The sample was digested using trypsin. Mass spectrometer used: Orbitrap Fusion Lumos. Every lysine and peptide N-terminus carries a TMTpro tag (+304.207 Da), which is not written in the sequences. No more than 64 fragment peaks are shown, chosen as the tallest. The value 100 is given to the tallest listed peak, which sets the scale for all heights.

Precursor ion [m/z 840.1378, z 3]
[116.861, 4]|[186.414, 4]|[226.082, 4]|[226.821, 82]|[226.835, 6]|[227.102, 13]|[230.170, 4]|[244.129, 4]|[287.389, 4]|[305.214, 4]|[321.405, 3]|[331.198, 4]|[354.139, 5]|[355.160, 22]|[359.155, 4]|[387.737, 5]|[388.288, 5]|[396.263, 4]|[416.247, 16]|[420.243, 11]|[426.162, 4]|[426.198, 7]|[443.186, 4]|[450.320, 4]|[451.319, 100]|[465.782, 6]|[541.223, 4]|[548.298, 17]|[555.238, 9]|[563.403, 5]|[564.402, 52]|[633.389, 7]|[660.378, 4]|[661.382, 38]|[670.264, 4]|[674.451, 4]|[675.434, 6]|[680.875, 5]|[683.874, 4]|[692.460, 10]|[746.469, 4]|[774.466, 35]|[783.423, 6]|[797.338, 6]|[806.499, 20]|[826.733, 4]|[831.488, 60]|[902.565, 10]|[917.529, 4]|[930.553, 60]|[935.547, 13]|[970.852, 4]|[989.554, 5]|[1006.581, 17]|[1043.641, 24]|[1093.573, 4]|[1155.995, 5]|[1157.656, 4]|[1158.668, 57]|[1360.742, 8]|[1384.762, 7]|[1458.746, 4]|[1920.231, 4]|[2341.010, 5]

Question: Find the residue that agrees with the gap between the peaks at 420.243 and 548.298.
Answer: Observed difference: 128.055. Matching residue: glutamine (Q). Residue mass: 128.059.

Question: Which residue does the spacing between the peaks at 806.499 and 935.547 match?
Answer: The two peaks differ by 129.048; this matches glutamate (E), residue mass 129.043.

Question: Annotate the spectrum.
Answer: {"451.319": "y1 +K", "564.402": "y2 +I", "692.460": "y3 +Q", "806.499": "y4 +N", "935.547": "y5 +E", "1006.581": "y6 +A", "1360.742": "y9 +PEQ", "680.875": "y9^2", "420.243": "b1 +D", "548.298": "b2 +Q", "661.382": "b3 +L", "774.466": "b4 +L", "831.488": "b5 +G", "930.553": "b6 +V", "1043.641": "b7 +I", "1158.668": "b8 +D", "1384.762": "b10 +PE", "674.451": "y3-H2O", "675.434": "y3-NH3", "917.529": "y5-H2O", "989.554": "y6-NH3", "1458.746": "y10-NH3", "633.389": "a3", "746.469": "a4", "902.565": "a6", "227.102": "int PE", "355.160": "int PEQ", "426.198": "int PEQA", "443.186": "int QAEN", "555.238": "int PEQAE", "305.214": "intact tag"}

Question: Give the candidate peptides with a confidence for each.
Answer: DQLLGVIDPEQAENQIK
Probability: 99%

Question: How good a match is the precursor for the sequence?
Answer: The m/z calculates to 840.1385, so the error is -0.8 ppm.

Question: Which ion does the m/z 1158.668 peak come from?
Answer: m/z 1158.668 is assigned as b8, that is, the first 8 residues (DQLLGVID), charge 1+.

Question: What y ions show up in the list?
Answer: y1, y2, y3, y4, y5, y6 and y9.